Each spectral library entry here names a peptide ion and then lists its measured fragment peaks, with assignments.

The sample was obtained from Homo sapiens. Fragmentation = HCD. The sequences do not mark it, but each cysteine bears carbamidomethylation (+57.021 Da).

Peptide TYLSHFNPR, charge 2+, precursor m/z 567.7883
[110.071,20] imm H
[110.972,5]
[115.692,5]
[119.395,5]
[120.081,9] imm F
[124.168,5]
[129.102,10]
[130.086,9]
[136.076,29] imm Y
[136.925,5]
[137.111,5]
[139.840,5]
[141.102,18]
[143.124,5]
[150.128,5]
[159.077,7]
[159.092,6]
[167.231,5]
[169.097,18]
[175.119,14] y1
[176.705,5]
[186.791,5]
[187.144,5]
[193.097,15]
[197.129,6]
[203.347,5]
[203.646,5]
[221.859,6]
[225.097,10] internal SH
[232.719,5]
[237.123,100] a2
[243.634,5]
[252.320,8]
[255.145,8] y2-NH3
[257.274,6]
[265.118,33] b2
[270.842,5]
[271.583,5]
[272.172,15] y2
[317.889,6]
[323.712,5]
[338.942,5]
[370.668,5]
[378.318,6]
[386.215,10] y3
[448.516,5]
[489.808,6]
[497.484,5]
[533.283,23] y4
[544.319,10]
[558.888,5]
[615.356,16]
[670.344,19] y5
[746.399,15]
[747.968,5]
[749.731,5]
[757.375,44] y6
[817.432,10]
[832.530,5]
[870.459,36] y7
[914.494,9]
[962.747,7]
[1098.759,6]
[1110.685,5]
Est. probability: 99%